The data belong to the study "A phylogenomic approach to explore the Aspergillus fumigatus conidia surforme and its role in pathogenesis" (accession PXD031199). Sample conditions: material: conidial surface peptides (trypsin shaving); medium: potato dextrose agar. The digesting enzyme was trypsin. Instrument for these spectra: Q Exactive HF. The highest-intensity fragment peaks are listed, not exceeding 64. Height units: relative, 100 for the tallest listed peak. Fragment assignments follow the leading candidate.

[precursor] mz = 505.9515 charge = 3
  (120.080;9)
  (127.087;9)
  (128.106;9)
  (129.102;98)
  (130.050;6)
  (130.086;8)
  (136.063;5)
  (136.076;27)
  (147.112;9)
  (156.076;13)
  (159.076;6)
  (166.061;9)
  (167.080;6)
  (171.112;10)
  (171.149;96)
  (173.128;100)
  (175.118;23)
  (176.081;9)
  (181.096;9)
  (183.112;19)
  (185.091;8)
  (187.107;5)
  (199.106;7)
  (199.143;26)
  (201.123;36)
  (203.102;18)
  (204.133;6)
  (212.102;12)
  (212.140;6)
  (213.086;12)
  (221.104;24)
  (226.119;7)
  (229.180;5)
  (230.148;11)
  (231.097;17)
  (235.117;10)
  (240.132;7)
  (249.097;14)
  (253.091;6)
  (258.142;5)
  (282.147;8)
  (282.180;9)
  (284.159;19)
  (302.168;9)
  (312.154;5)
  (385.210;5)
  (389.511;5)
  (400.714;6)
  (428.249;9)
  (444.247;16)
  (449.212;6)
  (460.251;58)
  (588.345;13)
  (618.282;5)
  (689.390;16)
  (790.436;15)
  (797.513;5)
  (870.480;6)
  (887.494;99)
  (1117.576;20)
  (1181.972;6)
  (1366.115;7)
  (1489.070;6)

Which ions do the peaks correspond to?
175.118: y1
460.251: y4
588.345: y5
689.390: y6
790.436: y7
887.494: y8
444.247: y8²⁺
1117.576: y10
199.143: b2
282.180: b3-H2O
171.149: a2
284.159: int TVT-H2O
302.168: int TVT
428.249: int PTTK

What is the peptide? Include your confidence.
#1 VVTVTEPTTKPTSR: 99%

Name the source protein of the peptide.
Cell pattern formation-associated protein stuA (ALT_6948, A0AAN5YSQ7, Aspergillus lentulus), residues 274 to 287; it is shared, with other genes numbering 1.

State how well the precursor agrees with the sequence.
Compared with the calculated m/z (505.9508), the error amounts to +1.5 ppm.